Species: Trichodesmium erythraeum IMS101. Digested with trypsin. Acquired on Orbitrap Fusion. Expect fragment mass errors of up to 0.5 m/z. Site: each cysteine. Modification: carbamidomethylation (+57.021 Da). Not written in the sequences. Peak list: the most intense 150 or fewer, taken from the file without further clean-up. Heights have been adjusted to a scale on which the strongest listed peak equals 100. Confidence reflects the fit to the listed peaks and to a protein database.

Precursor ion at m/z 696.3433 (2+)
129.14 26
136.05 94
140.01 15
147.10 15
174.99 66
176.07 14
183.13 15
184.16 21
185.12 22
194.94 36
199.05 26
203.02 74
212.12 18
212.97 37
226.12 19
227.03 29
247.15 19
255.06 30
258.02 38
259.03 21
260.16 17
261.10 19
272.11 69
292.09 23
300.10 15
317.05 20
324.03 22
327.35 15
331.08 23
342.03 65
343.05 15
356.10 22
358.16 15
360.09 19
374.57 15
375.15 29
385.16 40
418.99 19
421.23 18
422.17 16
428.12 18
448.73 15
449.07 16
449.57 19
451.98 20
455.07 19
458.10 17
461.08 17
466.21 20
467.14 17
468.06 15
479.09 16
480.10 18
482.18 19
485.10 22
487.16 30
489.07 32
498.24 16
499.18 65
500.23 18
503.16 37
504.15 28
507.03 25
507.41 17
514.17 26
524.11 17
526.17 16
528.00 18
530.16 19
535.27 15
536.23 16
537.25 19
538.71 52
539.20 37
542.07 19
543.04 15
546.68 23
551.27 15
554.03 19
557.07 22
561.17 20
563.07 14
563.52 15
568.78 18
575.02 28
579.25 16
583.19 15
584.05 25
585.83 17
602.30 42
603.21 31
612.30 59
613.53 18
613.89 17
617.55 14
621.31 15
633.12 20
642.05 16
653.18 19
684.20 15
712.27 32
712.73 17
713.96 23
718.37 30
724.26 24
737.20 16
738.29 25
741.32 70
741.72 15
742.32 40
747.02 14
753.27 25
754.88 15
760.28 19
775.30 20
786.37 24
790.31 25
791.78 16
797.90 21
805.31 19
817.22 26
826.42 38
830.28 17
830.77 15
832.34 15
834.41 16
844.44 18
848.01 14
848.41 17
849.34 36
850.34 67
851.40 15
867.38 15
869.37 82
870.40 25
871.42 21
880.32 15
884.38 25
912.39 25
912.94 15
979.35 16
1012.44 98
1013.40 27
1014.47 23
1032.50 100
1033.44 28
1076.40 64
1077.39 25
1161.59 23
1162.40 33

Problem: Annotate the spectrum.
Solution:
| m/z | ion |
|---|---|
| 174.99 | y1 |
| 272.11 | y2 |
| 385.16 | y3 |
| 499.18 | y4 |
| 612.30 | y5 |
| 741.32 | y6 |
| 869.37 | y7 |
| 1032.50 | y8 |
| 1161.59 | y9 |
| 360.09 | b3 |
| 255.06 | y2-NH3 |
| 482.18 | y4-NH3 |
| 212.97 | b2-H2O |
| 342.03 | b3-H2O |
| 633.12 | b5-H2O |
| 203.02 | a2 |
| 136.05 | Y immonium |
| 500.23 | y4 iso1 |
| 870.40 | y7 iso1 |
| 1033.44 | y8 iso1 |

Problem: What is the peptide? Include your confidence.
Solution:
#1 ETEYQELNLPR, 99%